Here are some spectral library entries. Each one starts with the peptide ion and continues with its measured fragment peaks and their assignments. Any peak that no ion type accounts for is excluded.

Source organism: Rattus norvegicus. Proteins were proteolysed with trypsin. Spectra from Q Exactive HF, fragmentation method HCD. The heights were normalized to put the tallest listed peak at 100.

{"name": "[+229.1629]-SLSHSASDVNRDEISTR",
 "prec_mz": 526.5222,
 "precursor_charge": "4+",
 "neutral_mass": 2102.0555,
 "peak_mz": [725.351, 720.348, 716.345, 683.348, 681.833, 646.318, 605.317, 545.287, 529.586, 522.270, 522.021, 517.322, 507.755, 499.316, 498.752, 489.326, 476.285, 430.288, 397.724, 371.208, 363.200, 362.203, 327.693, 318.688, 317.203, 230.170, 175.119, 159.077, 158.092, 112.087, 110.072, 102.055],
 "relInt": [82, 5, 9, 4, 47, 41, 6, 30, 6, 50, 50, 64, 10, 15, 7, 8, 7, 15, 5, 20, 7, 12, 22, 11, 7, 28, 100, 4, 11, 8, 100, 5],
 "assignment": ["y13^2+", "y6", "y13-H2O^2+", "b11-H2O^2+", "y12^2+", "y11^2+", "y5", "y9^2+", "y14^3+", "prec-NH3^4+", "prec-H2O^4+", "b3", "b8^2+", "b3-H2O", "b8-H2O^2+", "a3", "y4", "b2", "b6-H2O^2+", "b5^2+", "y3", "b5-H2O^2+", "b4^2+", "b4-H2O^2+", "b1", "tag ion", "y1", "internal-SA", "y1-NH3", "Imm-R-NH3", "Imm-H", "Imm-E"]}
Reliability: secure

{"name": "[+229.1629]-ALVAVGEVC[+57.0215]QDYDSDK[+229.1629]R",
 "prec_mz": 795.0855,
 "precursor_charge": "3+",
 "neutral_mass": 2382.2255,
 "peak_mz": [1851.851, 1649.820, 1415.650, 1371.716, 1127.567, 1105.072, 1042.020, 985.476, 968.589, 935.951, 900.420, 869.534, 850.902, 789.416, 789.092, 757.859, 740.491, 708.331, 683.467, 584.397, 532.377, 513.359, 506.767, 414.292, 367.722, 301.209, 273.213, 266.692, 230.171, 175.119, 136.076, 133.043, 101.072],
 "relInt": [8, 7, 5, 12, 5, 6, 6, 13, 9, 15, 7, 18, 7, 18, 10, 9, 7, 4, 23, 27, 13, 20, 43, 17, 36, 19, 7, 100, 53, 19, 12, 7, 6],
 "assignment": ["b15", "b13", "y9", "b11", "y7", "b16^2+", "y16^2+", "y15^2+", "b8", "y14^2+", "y13^2+", "b7", "y12^2+", "prec-NH3^3+", "prec-H2O^3+", "y10^2+", "b6", "y9^2+", "b5", "b4", "y2", "b3", "y6^2+", "b2", "y4^2+", "b1", "a1", "y2^2+", "tag ion", "y1", "Imm-Y", "Imm-C(cam)", "Imm-Q"]}
Reliability: secure